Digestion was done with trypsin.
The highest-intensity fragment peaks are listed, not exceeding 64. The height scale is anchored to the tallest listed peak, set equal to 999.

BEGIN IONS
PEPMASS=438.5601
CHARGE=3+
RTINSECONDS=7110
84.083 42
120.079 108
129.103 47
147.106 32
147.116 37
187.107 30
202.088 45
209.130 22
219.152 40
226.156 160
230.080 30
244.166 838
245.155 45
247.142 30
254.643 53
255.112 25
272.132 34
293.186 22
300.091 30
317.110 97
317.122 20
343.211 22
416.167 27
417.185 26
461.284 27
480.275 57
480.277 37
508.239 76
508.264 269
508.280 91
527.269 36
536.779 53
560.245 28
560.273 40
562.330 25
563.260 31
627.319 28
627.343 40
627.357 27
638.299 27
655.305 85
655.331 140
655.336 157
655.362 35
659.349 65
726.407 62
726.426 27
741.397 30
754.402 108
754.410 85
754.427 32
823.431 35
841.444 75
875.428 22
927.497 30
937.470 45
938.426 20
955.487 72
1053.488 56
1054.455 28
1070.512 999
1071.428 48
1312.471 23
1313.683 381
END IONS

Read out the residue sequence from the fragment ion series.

The precursor appears at m/z 438.5601 with charge 3+; its neutral mass is 1312.658 Da.

y-ion series, C-terminus onward, starting at 19.018 (water plus a proton):
y1 147.116: +128.098 = K
y2 244.166: +97.050 = P
y(n) 560.273: +316.107 = an unassigned stretch
y(n) 659.349: +99.076 = V
From the end of the y ladder to the whole peptide (MH+): 654.32 = an unassigned stretch

b ions: N-terminus first, starting mass one proton (1.007):
b2 272.132: +271.125 = a gap that could be D + R
b4 508.264: +236.132 = a gap that could be H + V
b5 655.331: +147.067 = F
b6 754.402: +99.071 = V
b7 841.444: +87.042 = S
b8 955.487: +114.043 = N
b9 1070.512: +115.025 = D
Last b -> MH+ - H2O (whole peptide): 225.14 = a gap that could be K + P

Reading, N- to C-terminus: {271.125}{236.132}FVSNDPK (unresolved stretches are given as masses).

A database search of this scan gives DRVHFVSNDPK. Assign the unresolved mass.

271.125: DR, 271.128 by calculation
236.132: VH, 236.127 by calculation
The whole peptide comes to 1312.652 Da, against 1312.658 measured.

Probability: 99%
Ion assignments: 84.083 is imm K-NH3 | 120.079 is imm F | 129.103 is y1-H2O | 147.116 is y1 | 187.107 is internal-VS | 202.088 is internal-SN | 219.152 is internal-FV-CO | 226.156 is y2-H2O | 230.080 is internal-ND | 244.166 is y2 | 247.142 is internal-FV | 254.643 is b4(2+) | 255.112 is b2-NH3 | 272.132 is b2 | 317.110 is internal-SND | 343.211 is a3 | 480.275 is a4 | 508.264 is b4 | 560.273 is y5 | 627.343 is a5 | 638.299 is b5-NH3 | 655.331 is b5 | 659.349 is y6 | 726.407 is a6 | 754.402 is b6 | 823.431 is b7-H2O | 841.444 is b7 | 927.497 is a8 | 937.470 is b8-H2O | 938.426 is b8-NH3 | 955.487 is b8 | 1053.488 is b9-NH3 | 1070.512 is b9 | 1313.683 is p